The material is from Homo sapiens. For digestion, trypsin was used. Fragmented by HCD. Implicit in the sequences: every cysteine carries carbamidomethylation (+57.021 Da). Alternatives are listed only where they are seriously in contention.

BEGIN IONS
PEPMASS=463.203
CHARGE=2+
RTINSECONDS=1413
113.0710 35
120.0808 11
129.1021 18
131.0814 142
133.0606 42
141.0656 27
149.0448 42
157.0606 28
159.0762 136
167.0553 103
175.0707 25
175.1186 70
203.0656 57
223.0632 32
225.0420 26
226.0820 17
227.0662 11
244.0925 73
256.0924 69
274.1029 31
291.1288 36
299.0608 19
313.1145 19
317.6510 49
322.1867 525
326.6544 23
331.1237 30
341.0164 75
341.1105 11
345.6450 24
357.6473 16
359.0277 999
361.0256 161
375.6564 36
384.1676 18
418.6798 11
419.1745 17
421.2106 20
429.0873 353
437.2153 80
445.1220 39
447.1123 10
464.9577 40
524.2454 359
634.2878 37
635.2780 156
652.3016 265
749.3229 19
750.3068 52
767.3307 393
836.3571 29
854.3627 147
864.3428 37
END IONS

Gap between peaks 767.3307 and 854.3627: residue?
They sit 87.0320 apart, and that matches serine (S) (residue mass 87.0320).

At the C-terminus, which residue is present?
R (arginine).

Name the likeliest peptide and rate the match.
ASDQSDFR
Probability: 0.99

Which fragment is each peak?
175.1186 is y1 | 322.1867 is y2 | 437.2153 is y3 | 524.2454 is y4 | 652.3016 is y5 | 326.6544 is y5^2 | 767.3307 is y6 | 384.1676 is y6^2 | 854.3627 is y7 | 159.0762 is b2 | 274.1029 is b3 | 634.2878 is y5-H2O | 635.2780 is y5-NH3 | 317.6510 is y5-H2O^2 | 749.3229 is y6-H2O | 750.3068 is y6-NH3 | 375.6564 is y6-NH3^2 | 836.3571 is y7-H2O | 418.6798 is y7-H2O^2 | 419.1745 is y7-NH3^2 | 141.0656 is b2-H2O | 256.0924 is b3-H2O | 131.0814 is a2 | 175.0707 is internal SD-CO | 203.0656 is internal SD | 244.0925 is internal DQ | 313.1145 is internal SDQ-H2O | 331.1237 is internal SDQ | 120.0808 is imm(F)

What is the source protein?
Cell adhesion molecule CEACAM21 (CEACAM21, Q3KPI0), residues 267 to 274.

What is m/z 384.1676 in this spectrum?
The peak at m/z 384.1676 is the ion y6^2, which here means the last 6 residues (DQSDFR), charge 2+.